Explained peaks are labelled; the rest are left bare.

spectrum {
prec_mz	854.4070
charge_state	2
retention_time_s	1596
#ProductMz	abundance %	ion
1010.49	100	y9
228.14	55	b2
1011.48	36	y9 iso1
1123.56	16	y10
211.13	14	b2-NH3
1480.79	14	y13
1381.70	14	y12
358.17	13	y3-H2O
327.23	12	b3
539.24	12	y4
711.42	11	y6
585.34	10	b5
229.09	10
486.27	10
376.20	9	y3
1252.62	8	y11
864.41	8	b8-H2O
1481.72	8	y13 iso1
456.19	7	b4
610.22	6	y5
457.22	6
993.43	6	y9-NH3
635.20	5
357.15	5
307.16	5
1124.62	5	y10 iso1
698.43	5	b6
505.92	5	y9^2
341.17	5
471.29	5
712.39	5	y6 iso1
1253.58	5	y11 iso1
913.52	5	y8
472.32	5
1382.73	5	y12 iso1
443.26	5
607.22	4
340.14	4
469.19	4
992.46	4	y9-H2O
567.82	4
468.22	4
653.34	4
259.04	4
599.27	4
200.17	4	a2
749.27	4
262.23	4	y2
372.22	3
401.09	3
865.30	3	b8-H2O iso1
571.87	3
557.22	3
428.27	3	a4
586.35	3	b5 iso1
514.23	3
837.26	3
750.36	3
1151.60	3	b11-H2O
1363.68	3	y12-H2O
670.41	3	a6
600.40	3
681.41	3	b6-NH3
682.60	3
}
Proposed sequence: VQVEEIPSDTAYNDK
Estimated confidence: 99%
PTMs: none
Formula: C73H114N18O29
Bond coverage: 11 of 14
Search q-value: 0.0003
Organism: Ruminiclostridium cellulolyticum
Measured neutral mass: 1706.799 Da
Stretches of unproven order: V1-Q2, S8-D9, D14-K15

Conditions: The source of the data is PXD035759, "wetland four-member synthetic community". Conditions of this sample: organism: Ruminiclostridium cellulolyticum + Desulfovibrio vulgaris + Methanospirillum hungatei + Methanosaeta concilii; strain: H10 + Hildenborough + JF-1 + GP6; material: cells (quad-culture cell pellet); medium: modified VM medium with 10 g/L cellulose. Digestion of the proteins employed trypsin. Acquisition details: instrument LTQ Orbitrap Elite, fragmentation HCD. Fragment m/z values are accurate only to about 0.5.